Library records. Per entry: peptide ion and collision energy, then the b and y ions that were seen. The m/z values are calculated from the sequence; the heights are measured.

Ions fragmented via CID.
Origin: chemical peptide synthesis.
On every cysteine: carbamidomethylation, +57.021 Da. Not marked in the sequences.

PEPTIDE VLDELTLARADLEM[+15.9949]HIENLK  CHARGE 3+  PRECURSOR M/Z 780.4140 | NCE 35
328.187 [2] = b3
374.240 [3] = y3
377.216 [2] = y6^2
450.734 [3] = y7^2
457.229 [4] = b4
503.282 [6] = y4
506.295 [2] = b9^2
515.255 [1] = y8^2
570.313 [3] = b5
571.797 [16] = y9^2
599.327 [2] = b11^2
616.366 [5] = y5
629.311 [1] = y10^2
655.869 [2] = b12^2
671.361 [8] = b6
720.391 [1] = b13^2
742.880 [9] = y12^2
753.425 [11] = y6
834.941 [18] = y14^2
862.438 [8] = b15^2
885.464 [49] = y15^2
900.461 [4] = y7
918.980 [7] = b16^2
942.006 [28] = y16^2
983.501 [8] = b17^2
1006.528 [16] = y17^2
1011.583 [3] = b9
1029.503 [3] = y8
1040.523 [7] = b18^2
1064.041 [100] = y18^2
1082.620 [2] = b10
1097.065 [13] = b19^2
1120.583 [12] = y19^2
1142.587 [3] = y9
1197.647 [10] = b11
1310.731 [2] = b12
1439.774 [2] = b13

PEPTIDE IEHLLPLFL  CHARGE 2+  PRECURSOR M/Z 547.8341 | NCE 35
279.170 [17] = y2
482.287 [100] = b8^2
489.307 [37] = y4
493.277 [3] = b4
602.391 [2] = y5
606.361 [36] = b5
816.498 [24] = b7
963.566 [17] = b8

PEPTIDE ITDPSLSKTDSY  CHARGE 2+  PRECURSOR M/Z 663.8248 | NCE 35
215.139 [7] = b2
269.113 [10] = y2
330.166 [16] = b3
427.219 [2] = b4
485.188 [2] = y4
499.245 [48] = y9^2
514.251 [5] = b5
529.772 [3] = b10^2
556.759 [38] = y10^2
573.288 [13] = b11^2
607.283 [7] = y11^2
613.283 [12] = y5
627.335 [19] = b6
700.315 [42] = y6
714.367 [7] = b7
813.399 [10] = y7
842.462 [5] = b8
900.431 [11] = y8
943.509 [4] = b9
997.484 [100] = y9
1058.536 [14] = b10
1112.511 [44] = y10
1145.568 [7] = b11
1213.558 [6] = y11

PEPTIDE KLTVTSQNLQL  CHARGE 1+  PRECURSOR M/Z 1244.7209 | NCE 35
442.302 [2] = b4
543.350 [3] = b5
615.346 [2] = y5
630.382 [3] = b6
758.441 [15] = b7
803.426 [4] = y7
872.484 [22] = b8
902.494 [4] = y8
985.568 [77] = b9
1003.542 [3] = y9
1113.626 [100] = b10
1116.626 [4] = y10

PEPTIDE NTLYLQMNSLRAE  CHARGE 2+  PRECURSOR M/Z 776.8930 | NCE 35
329.182 [8] = b3
375.199 [29] = y3
474.732 [4] = y8^2
488.283 [12] = y4
492.245 [11] = b4
531.274 [3] = y9^2
575.315 [15] = y5
605.329 [11] = b5
612.806 [5] = y10^2
667.848 [100] = b11^2
669.348 [14] = y11^2
689.358 [29] = y6
703.366 [53] = b12^2
719.872 [5] = y12^2
733.388 [18] = b6
820.398 [25] = y7
864.428 [10] = b7
948.457 [27] = y8
978.471 [9] = b8
1061.541 [25] = y9
1065.503 [9] = b9
1178.587 [17] = b10
1224.604 [22] = y10
1334.688 [15] = b11
1337.688 [3] = y11
1405.726 [1] = b12

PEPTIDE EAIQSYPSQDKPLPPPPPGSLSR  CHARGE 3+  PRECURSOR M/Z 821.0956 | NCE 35
308.674 [2] = y6^2
314.171 [1] = b3
357.201 [6] = y7^2
405.727 [17] = y8^2
442.230 [2] = b4
454.253 [11] = y9^2
519.289 [2] = y5
529.262 [2] = b5
607.848 [2] = y12^2
616.341 [6] = y6
671.896 [2] = y13^2
672.825 [2] = b12^2
692.325 [10] = b6
713.394 [6] = y7
729.367 [10] = b13^2
777.894 [5] = b14^2
789.378 [1] = b7
793.438 [2] = y15^2
810.447 [13] = y8
836.954 [2] = y16^2
876.410 [1] = b8
885.481 [100] = y17^2
907.500 [15] = y9
967.013 [19] = y18^2
1004.552 [32] = y10
1010.529 [26] = y19^2
1074.558 [12] = y20^2
1119.495 [1] = b10
1131.100 [2] = y21^2
1214.689 [1] = y12
1247.590 [2] = b11
1457.811 [26] = y14

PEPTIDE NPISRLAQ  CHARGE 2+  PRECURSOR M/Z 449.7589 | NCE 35
147.076 [36] = y1
212.103 [18] = b2
218.114 [22] = y2
325.187 [45] = b3
331.198 [9] = y3
341.206 [3] = b6^2
344.211 [33] = y6^2
376.724 [13] = b7^2
392.737 [86] = y7^2
412.219 [39] = b4
487.299 [22] = y4
568.320 [11] = b5
574.331 [100] = y5
681.404 [20] = b6
687.415 [38] = y6
752.441 [55] = b7
784.468 [2] = y7

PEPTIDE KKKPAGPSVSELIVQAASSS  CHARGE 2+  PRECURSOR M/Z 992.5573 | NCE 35
385.292 [2] = b3
422.188 [2] = y5
550.247 [6] = y6
553.382 [4] = b5
610.404 [5] = b6
611.861 [1] = b12^2
649.315 [4] = y7
668.403 [5] = b13^2
707.456 [2] = b7
717.938 [10] = b14^2
762.399 [1] = y8
781.967 [33] = b15^2
794.488 [8] = b8
817.485 [55] = b16^2
853.004 [100] = b17^2
864.462 [4] = y18^2
875.483 [5] = y9
893.557 [12] = b9
896.520 [64] = b18^2
928.510 [15] = y19^2
940.036 [74] = b19^2
980.589 [3] = b10
1091.558 [2] = y11
1109.631 [8] = b11
1222.715 [11] = b12
1335.799 [27] = b13
1374.711 [2] = y14
1431.733 [2] = y15
1434.868 [29] = b14
1562.927 [5] = b15
1599.822 [15] = y17
1727.917 [5] = y18

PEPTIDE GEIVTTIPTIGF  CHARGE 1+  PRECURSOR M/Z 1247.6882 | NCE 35
399.224 [2] = b4
534.292 [100] = y5
601.319 [6] = b6
647.376 [11] = y6
714.403 [50] = b7
748.424 [4] = y7
811.456 [9] = b8
849.472 [7] = y8
912.504 [9] = b9
948.540 [4] = y9
1025.588 [46] = b10
1082.609 [11] = b11

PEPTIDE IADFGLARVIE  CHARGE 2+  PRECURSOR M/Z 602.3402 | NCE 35
185.128 [9] = b2
261.145 [7] = y2
300.155 [4] = b3
422.737 [9] = b8^2
472.272 [28] = b9^2
504.245 [7] = b5
510.280 [100] = y9^2
516.314 [9] = y4
528.814 [35] = b10^2
545.798 [11] = y10^2
587.351 [13] = y5
617.329 [7] = b6
688.366 [4] = b7
700.435 [4] = y6
757.457 [24] = y7
844.468 [7] = b8
904.525 [7] = y8
943.536 [48] = b9
1019.552 [57] = y9
1056.620 [13] = b10
1090.589 [7] = y10

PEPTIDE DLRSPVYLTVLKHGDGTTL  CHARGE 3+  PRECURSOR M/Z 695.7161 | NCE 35
229.118 [4] = b2
233.150 [15] = y2
285.156 [4] = b5^2
385.219 [7] = b3
414.714 [7] = y8^2
416.222 [15] = b7^2
471.256 [15] = y9^2
472.251 [26] = b4
472.764 [11] = b8^2
506.246 [11] = y5
520.790 [11] = y10^2
523.287 [44] = b9^2
563.267 [15] = y6
569.304 [7] = b5
571.314 [22] = y11^2
572.822 [22] = b10^2
627.856 [22] = y12^2
629.364 [11] = b11^2
668.373 [67] = b6
700.326 [11] = y7
709.388 [15] = y13^2
758.922 [7] = y14^2
790.451 [30] = b14^2
807.448 [15] = y15^2
828.421 [63] = y8
831.436 [74] = b7
847.965 [33] = b15^2
850.965 [19] = y16^2
876.476 [26] = b16^2
926.999 [100] = b17^2
929.015 [19] = y17^2
941.505 [70] = y9
944.520 [41] = b8
977.523 [26] = b18^2
985.557 [4] = y18^2
1040.573 [22] = y10
1045.568 [19] = b9
1141.621 [22] = y11
1144.636 [22] = b10
1257.720 [15] = b11

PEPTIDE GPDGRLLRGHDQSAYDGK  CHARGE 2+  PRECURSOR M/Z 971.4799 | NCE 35
587.807 [8] = b11^2
640.294 [1] = y6
768.352 [9] = y7
812.403 [3] = b15^2
836.929 [31] = y15^2
865.500 [2] = b8
869.916 [100] = b16^2
883.379 [1] = y8
894.443 [5] = y16^2
898.427 [13] = b17^2
1059.581 [2] = b10
1077.460 [2] = y10
1174.608 [12] = b11